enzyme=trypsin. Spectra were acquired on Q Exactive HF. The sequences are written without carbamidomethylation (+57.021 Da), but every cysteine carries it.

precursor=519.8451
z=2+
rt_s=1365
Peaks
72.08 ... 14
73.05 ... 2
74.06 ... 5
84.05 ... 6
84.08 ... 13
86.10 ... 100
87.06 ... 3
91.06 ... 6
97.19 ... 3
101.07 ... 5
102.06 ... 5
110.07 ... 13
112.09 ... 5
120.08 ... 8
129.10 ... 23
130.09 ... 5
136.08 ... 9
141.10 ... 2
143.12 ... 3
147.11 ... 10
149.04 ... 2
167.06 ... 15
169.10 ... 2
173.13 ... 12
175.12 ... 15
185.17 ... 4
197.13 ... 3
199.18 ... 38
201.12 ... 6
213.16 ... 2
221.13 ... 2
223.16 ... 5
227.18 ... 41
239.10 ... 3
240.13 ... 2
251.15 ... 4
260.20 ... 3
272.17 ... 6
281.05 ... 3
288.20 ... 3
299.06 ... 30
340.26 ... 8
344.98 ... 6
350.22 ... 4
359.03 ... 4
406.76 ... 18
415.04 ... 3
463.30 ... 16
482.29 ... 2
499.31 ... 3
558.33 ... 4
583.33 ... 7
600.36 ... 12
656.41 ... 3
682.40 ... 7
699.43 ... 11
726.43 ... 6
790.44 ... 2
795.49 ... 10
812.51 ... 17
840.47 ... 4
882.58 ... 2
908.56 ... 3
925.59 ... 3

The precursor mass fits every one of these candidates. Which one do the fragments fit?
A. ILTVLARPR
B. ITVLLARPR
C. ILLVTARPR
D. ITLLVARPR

Result: C, ILLVTARPR. The b and y ions that match come to 8 for A, 5 for B, 12 for C and 5 for D.

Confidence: 99%
Peak identities:
* 175.12 = y1
* 272.17 = y2
* 499.31 = y4
* 600.36 = y5
* 699.43 = y6
* 350.22 = y6(2+)
* 812.51 = y7
* 406.76 = y7(2+)
* 925.59 = y8
* 463.30 = y8(2+)
* 227.18 = b2
* 340.26 = b3
* 482.29 = y4-17
* 583.33 = y5-17
* 682.40 = y6-17
* 795.49 = y7-17
* 908.56 = y8-17
* 199.18 = a2
* 173.13 = internal VT-28
* 185.17 = internal LV-28
* 201.12 = internal VT
* 213.16 = internal LV
* 72.08 = immonium V
* 74.06 = immonium T
* 86.10 = immonium L/I
* 112.09 = immonium R-17